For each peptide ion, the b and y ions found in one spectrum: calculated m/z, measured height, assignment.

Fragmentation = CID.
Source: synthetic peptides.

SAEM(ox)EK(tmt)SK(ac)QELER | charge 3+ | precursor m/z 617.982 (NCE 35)
175.119	2	y1
288.119	5	b3
304.162	13	y2
337.677	2	y5^2
417.246	28	y3
422.730	4	y6^2
435.154	6	b4
461.231	33	b6^2
466.246	5	y7^2
504.747	13	b7^2
546.288	39	y4
564.197	10	b5
589.800	60	b8^2
644.875	62	y8^2
653.829	20	b9^2
674.347	100	y5
709.396	53	y9^2
718.350	19	b10^2
774.892	13	b11^2
782.914	49	y10^2
839.414	32	b12^2
844.452	21	y6
847.435	53	y11^2
882.954	2	y12^2
921.455	6	b6
931.484	44	y7
1008.487	4	b7
1178.592	2	b8

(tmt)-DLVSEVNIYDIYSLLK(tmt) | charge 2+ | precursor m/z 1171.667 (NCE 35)
345.197	28	b1
376.276	55	y1
458.281	46	b2
489.360	46	y2
557.350	83	b3
602.444	24	y3
622.360	1	y8^2
644.382	32	b4
689.476	49	y4
735.924	3	y10^2
773.424	91	b5
785.458	3	y11^2
849.979	3	y12^2
852.539	67	y5
872.493	87	b6
943.030	9	y14^2
965.623	100	y6
986.536	76	b7
999.572	4	y15^2
1080.650	44	y7
1099.620	86	b8
1243.714	78	y8
1262.683	29	b9
1356.798	23	y9
1377.710	74	b10
1470.841	55	y10
1490.794	22	b11
1569.909	32	y11
1653.857	12	b12
1698.952	10	y12
1740.889	3	b13
1785.984	28	y13
1853.973	5	b14
1885.052	6	y14
1967.057	15	b15
1998.136	4	y15

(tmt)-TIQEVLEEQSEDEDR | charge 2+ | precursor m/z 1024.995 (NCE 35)
290.146	5	y2
331.218	18	b1
419.188	34	y3
444.302	21	b2
504.199	4	y8^2
534.215	21	y4
568.721	2	y9^2
572.361	34	b3
625.263	4	y10^2
663.258	7	y5
674.797	5	y11^2
701.403	100	b4
739.318	7	y12^2
750.290	20	y6
800.472	88	b5
803.347	25	y13^2
859.889	5	y14^2
878.349	25	y7
913.556	68	b6
1007.391	75	y8
1042.598	46	b7
1136.434	39	y9
1171.641	54	b8
1249.518	66	y10
1299.699	29	b9
1348.586	41	y11
1386.731	9	b10
1477.629	23	y12
1515.774	12	b11
1605.688	16	y13
1630.801	46	b12
1718.771	21	y14
1759.844	9	b13
1874.870	38	b14

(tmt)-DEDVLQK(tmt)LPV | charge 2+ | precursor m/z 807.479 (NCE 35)
345.197	2	b1
474.240	2	b2
589.267	14	b3
643.871	39	b7^2
685.481	4	y4
688.335	4	b4
700.414	100	b8^2
748.940	3	b9^2
801.419	1	b5
926.624	3	y6
929.478	3	b6
1025.692	8	y7
1140.719	2	y8
1269.762	1	y9
1399.820	2	b8

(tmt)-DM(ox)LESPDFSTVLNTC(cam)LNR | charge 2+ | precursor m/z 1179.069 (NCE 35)
345.197	10	b1
734.359	30	b4
777.367	20	y6
821.391	20	b5
890.451	30	y7
989.520	10	y8
1033.471	60	b7
1090.567	10	y9
1324.668	100	y11
1536.748	60	y13
1580.771	10	b12
1623.780	50	y14
1752.822	10	y15

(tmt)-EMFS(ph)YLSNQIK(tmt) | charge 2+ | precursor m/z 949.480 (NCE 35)
359.213	9	b1
376.276	42	y1
489.360	12	y2
490.253	20	b2
547.824	3	y7^2
617.418	12	y3
631.323	3	y8^2
637.322	14	b3
704.857	12	y9^2
731.461	16	y4
770.378	5	y10^2
804.320	10	b4
818.493	46	y5
931.577	100	y6
967.383	2	b5
1080.467	10	b6
1094.641	26	y7
1167.500	2	b7
1261.639	7	y8
1281.542	7	b8
1408.708	4	y9
1409.601	6	b9
1522.685	10	b10
1539.748	4	y10

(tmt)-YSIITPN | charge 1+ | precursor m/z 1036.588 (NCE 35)
393.234	3	b1
480.266	9	b2
593.350	23	b3
706.434	44	b4
807.481	100	b5
904.534	1	b6

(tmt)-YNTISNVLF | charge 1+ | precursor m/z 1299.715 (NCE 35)
393.234	2	b1
507.276	5	b2
608.324	11	b3
721.408	22	b4
808.440	13	b5
922.483	48	b6
1021.552	100	b7
1134.636	84	b8

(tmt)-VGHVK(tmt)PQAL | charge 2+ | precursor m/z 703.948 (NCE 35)
329.239	18	b1
386.260	16	b2
428.250	20	y4
490.326	100	b5^2
511.321	1	y7^2
523.319	29	b3
538.853	7	b6^2
539.832	4	y8^2
602.882	59	b7^2
622.387	31	b4
638.401	69	b8^2
785.508	50	y5
884.577	28	y6
979.645	56	b5
1021.636	15	y7
1078.657	47	y8

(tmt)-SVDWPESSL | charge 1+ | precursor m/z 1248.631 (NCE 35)
416.271	6	b2
531.298	100	b3
532.261	8	y5
717.377	59	b4
718.341	14	y6
814.430	4	b5
943.472	24	b6
1030.504	16	b7
1117.536	16	b8

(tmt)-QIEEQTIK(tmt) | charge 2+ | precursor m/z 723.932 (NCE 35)
358.229	76	b1
376.276	93	y1
471.313	40	b2
488.779	3	y6^2
489.360	40	y2
590.407	41	y3
600.355	83	b3
718.466	9	y4
729.398	20	b4
847.509	68	y5
857.457	38	b5
958.504	62	b6
976.551	79	y6
1071.588	43	b7
1089.635	100	y7

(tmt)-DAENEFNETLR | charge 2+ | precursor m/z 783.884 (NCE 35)
288.203	6	y2
345.197	75	b1
389.251	47	y3
390.206	5	y6^2
416.234	28	b2
518.293	13	y4
545.277	77	b3
632.336	25	y5
659.320	60	b4
779.405	5	y6
788.362	63	b5
908.447	25	y7
935.431	67	b6
1022.490	90	y8
1049.474	42	b7
1151.533	37	y9
1178.516	71	b8
1222.570	100	y10
1279.564	28	b9
1392.648	28	b10